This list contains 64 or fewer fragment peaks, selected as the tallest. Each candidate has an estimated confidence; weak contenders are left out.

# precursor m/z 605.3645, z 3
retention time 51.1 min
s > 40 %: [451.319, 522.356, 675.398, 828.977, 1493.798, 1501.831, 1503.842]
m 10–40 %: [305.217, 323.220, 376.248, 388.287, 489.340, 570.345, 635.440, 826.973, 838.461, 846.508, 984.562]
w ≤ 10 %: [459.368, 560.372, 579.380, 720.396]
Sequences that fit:
1) [TMTpro]-ALADYIRQQK[TMTpro] | 99%
Mods: a TMTpro tag on the N-terminus and a TMTpro tag on K10 | Molecular formula: C69[13C]14H138N18[15N]4O22 | Calculated mass: 1813.0707 Da | Share of listed intensity explained: 35% | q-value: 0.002 | From protein: Endoplasmic reticulum resident protein 44 (ERP44, Q9BS26) | Position in protein: 131-140 | Taxon: Homo sapiens | Neutral mass: 1813.072 Da | Residues the ladder does not order: L2-A3, I6-Q8
Peak identities:
- b1, 376.248
- y1, 451.319
- b3, 560.372
- y6++, 570.345
- y2, 579.380
- b4, 675.398
- b5, 838.461
- y4-NH3, 846.508

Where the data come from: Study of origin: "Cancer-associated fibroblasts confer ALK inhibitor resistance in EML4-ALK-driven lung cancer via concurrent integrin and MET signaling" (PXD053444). Sample origin: Homo sapiens. Sample conditions: run type: fraction series; extract: whole proteome (no phospho-enrichment); tmt channels: vehicle (DMSO) or ALK inhibitor (AL1), monoculture or coculture with fibroblasts, 4 replicates each; fraction: 24. The proteins underwent trypsin digestion. Acquired on Q Exactive.